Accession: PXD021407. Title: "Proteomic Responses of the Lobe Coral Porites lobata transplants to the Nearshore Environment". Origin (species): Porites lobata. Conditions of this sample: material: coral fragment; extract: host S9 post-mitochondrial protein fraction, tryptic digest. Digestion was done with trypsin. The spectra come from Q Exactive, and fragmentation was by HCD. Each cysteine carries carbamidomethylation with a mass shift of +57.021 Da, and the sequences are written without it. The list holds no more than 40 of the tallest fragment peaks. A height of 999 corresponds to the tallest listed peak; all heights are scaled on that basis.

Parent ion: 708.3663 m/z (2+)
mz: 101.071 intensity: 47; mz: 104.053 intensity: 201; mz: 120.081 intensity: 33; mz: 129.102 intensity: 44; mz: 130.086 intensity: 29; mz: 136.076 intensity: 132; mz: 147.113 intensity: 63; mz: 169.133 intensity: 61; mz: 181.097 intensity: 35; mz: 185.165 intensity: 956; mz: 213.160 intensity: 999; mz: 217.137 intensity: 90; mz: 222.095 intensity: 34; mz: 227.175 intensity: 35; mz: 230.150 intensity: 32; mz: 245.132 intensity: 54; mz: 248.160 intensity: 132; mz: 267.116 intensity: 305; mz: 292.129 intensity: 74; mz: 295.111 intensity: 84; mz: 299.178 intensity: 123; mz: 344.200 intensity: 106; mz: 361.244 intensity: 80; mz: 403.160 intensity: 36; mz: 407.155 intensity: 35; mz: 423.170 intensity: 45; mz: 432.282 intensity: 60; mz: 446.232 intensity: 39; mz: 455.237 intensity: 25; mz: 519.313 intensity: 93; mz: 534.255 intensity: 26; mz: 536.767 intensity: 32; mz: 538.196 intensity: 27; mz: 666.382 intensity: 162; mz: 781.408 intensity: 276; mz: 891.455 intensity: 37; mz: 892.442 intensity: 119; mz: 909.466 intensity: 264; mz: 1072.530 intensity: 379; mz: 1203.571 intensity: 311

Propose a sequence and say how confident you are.
VLMYQDFSALTK (99%)

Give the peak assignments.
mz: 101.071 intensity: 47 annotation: Imm-Q; mz: 104.053 intensity: 201 annotation: Imm-M; mz: 120.081 intensity: 33 annotation: Imm-F; mz: 129.102 intensity: 44 annotation: y1-H2O; mz: 130.086 intensity: 29 annotation: y1-NH3; mz: 136.076 intensity: 132 annotation: Imm-Y; mz: 147.113 intensity: 63 annotation: y1; mz: 169.133 intensity: 61 annotation: ?; mz: 181.097 intensity: 35 annotation: ?; mz: 185.165 intensity: 956 annotation: a2; mz: 213.160 intensity: 999 annotation: b2; mz: 217.137 intensity: 90 annotation: internal LM-CO; mz: 222.095 intensity: 34 annotation: ?; mz: 227.175 intensity: 35 annotation: ?; mz: 230.150 intensity: 32 annotation: y2-H2O; mz: 245.132 intensity: 54 annotation: internal LM; mz: 248.160 intensity: 132 annotation: y2; mz: 267.116 intensity: 305 annotation: internal MY-CO; mz: 292.129 intensity: 74 annotation: internal YQ; mz: 295.111 intensity: 84 annotation: internal MY; mz: 299.178 intensity: 123 annotation: ?; mz: 344.200 intensity: 106 annotation: b3; mz: 361.244 intensity: 80 annotation: y3; mz: 403.160 intensity: 36 annotation: ?; mz: 407.155 intensity: 35 annotation: internal YQD; mz: 423.170 intensity: 45 annotation: internal MYQ; mz: 432.282 intensity: 60 annotation: y4; mz: 446.232 intensity: 39 annotation: y8-H2O(2+); mz: 455.237 intensity: 25 annotation: y8(2+); mz: 519.313 intensity: 93 annotation: y5; mz: 534.255 intensity: 26 annotation: ?; mz: 536.767 intensity: 32 annotation: y9(2+); mz: 538.196 intensity: 27 annotation: internal MYQD; mz: 666.382 intensity: 162 annotation: y6; mz: 781.408 intensity: 276 annotation: y7; mz: 891.455 intensity: 37 annotation: y8-H2O; mz: 892.442 intensity: 119 annotation: y8-NH3; mz: 909.466 intensity: 264 annotation: y8; mz: 1072.530 intensity: 379 annotation: y9; mz: 1203.571 intensity: 311 annotation: y10

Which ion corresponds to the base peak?
For m/z 213.160, the assignment is b2: the first 2 residues (VL), charge 1+.

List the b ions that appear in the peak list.
b2 and b3.